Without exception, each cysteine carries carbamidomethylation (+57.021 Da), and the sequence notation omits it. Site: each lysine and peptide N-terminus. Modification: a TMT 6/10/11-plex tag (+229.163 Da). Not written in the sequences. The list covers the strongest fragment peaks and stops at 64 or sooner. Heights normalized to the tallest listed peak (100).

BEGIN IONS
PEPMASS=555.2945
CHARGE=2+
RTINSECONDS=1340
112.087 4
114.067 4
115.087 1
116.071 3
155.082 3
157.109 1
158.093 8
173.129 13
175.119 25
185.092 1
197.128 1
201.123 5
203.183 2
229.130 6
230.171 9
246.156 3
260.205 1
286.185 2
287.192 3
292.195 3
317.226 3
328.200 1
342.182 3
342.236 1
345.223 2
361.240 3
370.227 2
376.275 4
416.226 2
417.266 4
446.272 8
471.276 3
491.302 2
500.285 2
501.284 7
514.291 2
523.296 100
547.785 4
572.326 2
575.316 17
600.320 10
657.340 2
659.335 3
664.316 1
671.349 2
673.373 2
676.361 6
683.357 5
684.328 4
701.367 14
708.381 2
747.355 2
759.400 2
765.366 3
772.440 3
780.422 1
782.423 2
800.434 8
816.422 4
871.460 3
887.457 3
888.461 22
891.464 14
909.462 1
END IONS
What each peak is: 175.12 -> y1+ +R; 246.16 -> y2+ +A; 345.22 -> y3+ +V; 446.27 -> y4+ +T; 575.32 -> y5+ +E; 676.36 -> y6+ +T; 287.19 -> b1+ +G; 664.32 -> b4+ +M(ox)TE; 765.37 -> b5+ +T; 157.11 -> y1-H2O+; 158.09 -> y1-NH3+; 229.13 -> y2-NH3+; 328.20 -> y3-NH3+; 659.34 -> y6-NH3+; 759.40 -> y7-CH4SO+; 370.23 -> b2-CH4SO+; 471.28 -> b3-CH4SO+; 600.32 -> b4-CH4SO+; 701.37 -> b5-CH4SO+; 747.36 -> b5-H2O+; 800.43 -> b6-CH4SO+; 523.30 -> precursor-CH4SO++; 112.09 -> imm. R-NH3; 230.17 -> whole tag
Proposed peptide: GM(ox)TETVAR (confidence 99%)
Molecular formula: C42[13C]4H81N12[15N]O16S; Calculated mass: 1108.5749 Da; Intensity explained: 62%; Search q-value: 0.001; Precursor neutral mass: 1108.574 Da; Order not fixed by the main ion series: none

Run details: Protein cleavage by trypsin.